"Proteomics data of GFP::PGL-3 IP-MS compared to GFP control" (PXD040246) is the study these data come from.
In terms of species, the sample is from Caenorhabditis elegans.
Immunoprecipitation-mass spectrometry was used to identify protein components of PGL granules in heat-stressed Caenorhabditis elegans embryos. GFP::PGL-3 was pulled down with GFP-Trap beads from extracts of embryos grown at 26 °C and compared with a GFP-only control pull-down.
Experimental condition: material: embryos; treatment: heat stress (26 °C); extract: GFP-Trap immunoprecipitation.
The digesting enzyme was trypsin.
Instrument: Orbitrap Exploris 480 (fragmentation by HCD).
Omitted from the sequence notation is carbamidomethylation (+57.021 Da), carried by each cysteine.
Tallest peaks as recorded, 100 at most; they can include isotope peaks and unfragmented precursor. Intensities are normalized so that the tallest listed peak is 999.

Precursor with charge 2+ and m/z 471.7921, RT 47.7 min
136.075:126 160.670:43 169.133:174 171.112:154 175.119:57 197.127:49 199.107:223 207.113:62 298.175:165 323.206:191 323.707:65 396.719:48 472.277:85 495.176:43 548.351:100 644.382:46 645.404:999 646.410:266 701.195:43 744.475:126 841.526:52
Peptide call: TPVPFLIR (99%)
Modifications: none
Theoretical neutral mass: 941.5698 Da
Error: -0.2 ppm
Explained intensity: 84%
Backbone bonds with an ion: 5 of 7
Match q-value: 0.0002
From protein: Helicase ssl-1 (ssl-1, Q9NEL2)
Location: 548-555
Species: Caenorhabditis elegans
Explained peaks: y5 645.404 | y5 13C 646.410 | b2 199.107 | y5^2+ 323.206 | internal-PV-CO 169.133 | b3 298.175 | a2 171.112 | y6 744.475 | y4 548.351 | y5^2+ 13C 323.707 | y1 175.119 | y7 841.526 | internal-PV 197.127